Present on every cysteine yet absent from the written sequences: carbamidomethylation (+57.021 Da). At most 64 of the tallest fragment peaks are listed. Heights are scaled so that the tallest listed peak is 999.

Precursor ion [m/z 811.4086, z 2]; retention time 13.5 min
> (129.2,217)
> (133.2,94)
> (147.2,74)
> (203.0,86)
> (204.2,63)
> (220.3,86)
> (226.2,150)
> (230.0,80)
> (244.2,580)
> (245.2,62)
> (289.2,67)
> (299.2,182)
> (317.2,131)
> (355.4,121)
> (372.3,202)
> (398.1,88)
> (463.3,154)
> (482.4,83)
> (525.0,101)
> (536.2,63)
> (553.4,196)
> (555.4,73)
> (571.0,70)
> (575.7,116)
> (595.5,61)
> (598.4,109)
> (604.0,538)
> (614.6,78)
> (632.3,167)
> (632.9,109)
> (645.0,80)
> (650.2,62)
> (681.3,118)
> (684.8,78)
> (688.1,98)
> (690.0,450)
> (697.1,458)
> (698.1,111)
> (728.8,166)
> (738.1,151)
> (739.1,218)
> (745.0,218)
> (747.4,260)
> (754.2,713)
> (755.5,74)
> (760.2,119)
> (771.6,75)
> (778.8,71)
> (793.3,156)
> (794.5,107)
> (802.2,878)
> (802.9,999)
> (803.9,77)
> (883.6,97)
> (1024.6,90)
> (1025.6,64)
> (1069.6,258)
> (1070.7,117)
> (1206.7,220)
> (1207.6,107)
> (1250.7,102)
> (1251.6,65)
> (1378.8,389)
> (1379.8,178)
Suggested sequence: DNSVHWERPQ(deam)KPK
Posterior probability: 0.95
From protein: Alpha-2-macroglobulin (A2M, P01023) | Residues: 1178-1190
Fragment annotation:
147.2 y1
244.2 y2
372.3 y3
598.4 y5
883.6 y7
1069.6 y8
1206.7 y9
604.0 y9^2
697.1 y11^2
754.2 y12^2
230.0 b2
317.2 b3
553.4 b5
1024.6 b8
1250.7 b10
1378.8 b11
690.0 b11^2
129.2 y1-H2O
226.2 y2-H2O
355.4 y3-NH3
688.1 y11-H2O^2
745.0 y12-H2O^2
299.2 b3-H2O
398.1 b4-H2O
536.2 b5-NH3
289.2 a3
802.2 precursor-H2O^2
1025.6 b8 13C
1070.7 y8 13C
1207.6 y9 13C
1251.6 b10 13C
1379.8 b11 13C

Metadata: The sample under study is from Homo sapiens. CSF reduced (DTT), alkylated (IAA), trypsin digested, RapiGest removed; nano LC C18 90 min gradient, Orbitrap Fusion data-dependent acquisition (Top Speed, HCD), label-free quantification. Protease used: trypsin. Measured on Orbitrap Fusion. The fragment scans are low resolution (about ±0.5 m/z).